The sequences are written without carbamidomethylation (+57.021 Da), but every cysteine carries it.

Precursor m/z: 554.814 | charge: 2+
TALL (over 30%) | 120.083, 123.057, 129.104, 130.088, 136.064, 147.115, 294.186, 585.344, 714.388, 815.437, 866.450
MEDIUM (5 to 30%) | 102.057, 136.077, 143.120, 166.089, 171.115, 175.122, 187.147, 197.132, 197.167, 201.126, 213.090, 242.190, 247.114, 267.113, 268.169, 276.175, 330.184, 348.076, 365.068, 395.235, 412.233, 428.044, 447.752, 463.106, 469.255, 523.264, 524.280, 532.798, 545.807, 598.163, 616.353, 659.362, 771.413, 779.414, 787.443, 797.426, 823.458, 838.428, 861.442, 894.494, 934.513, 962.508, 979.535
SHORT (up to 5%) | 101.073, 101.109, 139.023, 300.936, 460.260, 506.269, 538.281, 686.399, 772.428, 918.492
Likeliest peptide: RVLTDETFK
Estimated probability: 99%
Modifications: none | Molecular formula: C49H81N13O16 | Backbone bonds with an ion: 4 of 8 | Precursor neutral mass: 1107.613 Da | Residues the ladder does not order: R1-D5
Ions assigned: K immonium at 101.109, E immonium at 102.057, F immonium at 120.083, y1-H2O at 129.104, y1-NH3 at 130.088, y1 at 147.115, y2-H2O at 276.175, y2 at 294.186, y3 at 395.235, y4-H2O at 506.269, y4 at 524.280, precursor-H2O²⁺ at 545.807, b5 at 585.344, b6 at 714.388, a7 at 787.443, b7-H2O at 797.426, b7 at 815.437, a8 at 934.513, b8 at 962.508

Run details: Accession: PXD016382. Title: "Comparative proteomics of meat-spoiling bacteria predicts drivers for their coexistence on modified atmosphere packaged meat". Sample details: material: bacterial cells; medium: meat simulation medium; time: exponential growth phase. Digestion of the proteins employed trypsin. These are HCD spectra acquired on Q Exactive HF-X.